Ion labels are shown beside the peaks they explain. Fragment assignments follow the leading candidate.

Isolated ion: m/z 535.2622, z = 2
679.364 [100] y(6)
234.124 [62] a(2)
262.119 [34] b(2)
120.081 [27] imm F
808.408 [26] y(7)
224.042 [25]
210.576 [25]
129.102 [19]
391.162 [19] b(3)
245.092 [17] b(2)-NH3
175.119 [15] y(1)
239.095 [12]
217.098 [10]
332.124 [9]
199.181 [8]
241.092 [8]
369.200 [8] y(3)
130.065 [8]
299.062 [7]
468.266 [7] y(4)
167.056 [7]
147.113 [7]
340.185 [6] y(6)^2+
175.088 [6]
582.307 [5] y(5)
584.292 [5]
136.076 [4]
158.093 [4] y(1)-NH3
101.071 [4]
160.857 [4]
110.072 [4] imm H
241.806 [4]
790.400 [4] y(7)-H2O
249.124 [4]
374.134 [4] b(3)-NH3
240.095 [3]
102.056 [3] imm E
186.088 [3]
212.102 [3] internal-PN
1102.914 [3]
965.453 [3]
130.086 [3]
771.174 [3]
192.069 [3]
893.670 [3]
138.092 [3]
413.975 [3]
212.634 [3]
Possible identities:
#1 NFEPNVGHR - 0.99
Molecular formula: C46H68N16O14
Calculated monoisotopic mass: 1068.5101 Da
Precursor mass error: -0.2 ppm
Share of listed intensity explained: 63%
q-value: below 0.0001
From protein: Rifampicin phosphotransferase (rph, O34309)
Location: 611-619

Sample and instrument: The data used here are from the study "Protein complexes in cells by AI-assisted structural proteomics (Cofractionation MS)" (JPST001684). Taxon: Bacillus subtilis subsp. subtilis str. 168. Recorded for this sample: strain: 168. Peptides were generated by digestion with trypsin. Data were collected on Q Exactive.